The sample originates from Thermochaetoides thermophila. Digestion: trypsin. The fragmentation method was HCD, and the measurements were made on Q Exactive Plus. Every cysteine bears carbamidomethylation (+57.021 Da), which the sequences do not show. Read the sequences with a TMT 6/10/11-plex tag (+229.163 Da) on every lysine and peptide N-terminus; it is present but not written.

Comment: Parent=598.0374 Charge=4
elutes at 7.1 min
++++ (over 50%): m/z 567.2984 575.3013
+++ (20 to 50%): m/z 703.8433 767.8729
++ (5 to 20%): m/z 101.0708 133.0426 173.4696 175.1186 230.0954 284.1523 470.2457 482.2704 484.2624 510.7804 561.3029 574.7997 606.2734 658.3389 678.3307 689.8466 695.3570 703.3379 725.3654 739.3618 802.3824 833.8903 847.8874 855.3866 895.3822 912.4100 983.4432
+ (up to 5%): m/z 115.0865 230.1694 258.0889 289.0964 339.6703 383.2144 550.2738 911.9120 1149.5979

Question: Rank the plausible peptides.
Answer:
  TCDKGEPCAGCQPSHAR - high, 99%

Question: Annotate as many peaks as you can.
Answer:
imm Q: 101.0708
imm C(cam): 133.0426
y1: 175.1186
internal-PC-CO: 230.0954
whole tag: 230.1694
internal-PC: 258.0889
y5++: 284.1523
internal-CQ: 289.0964
y6-NH3++: 339.6703
y3: 383.2144
y4: 470.2457
b4++: 482.2704
b5++: 510.7804
y5-NH3: 550.2738
y5: 567.2984
b6++: 575.3013
b3: 606.2734
y6-NH3: 678.3307
y6: 695.3570
b8++: 703.8433
b9++: 739.3618
b10++: 767.8729
b11++: 847.8874
y7: 855.3866
y8-NH3: 895.3822
b12++: 911.9120
y8: 912.4100
y9: 983.4432
b6: 1149.5979

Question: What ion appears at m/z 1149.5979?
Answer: m/z 1149.5979 represents b6, namely the first 6 residues (TCDKGE), charge 1+.

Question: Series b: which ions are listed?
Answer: b3, b4, b5, b6, b8, b9, b10, b11 and b12.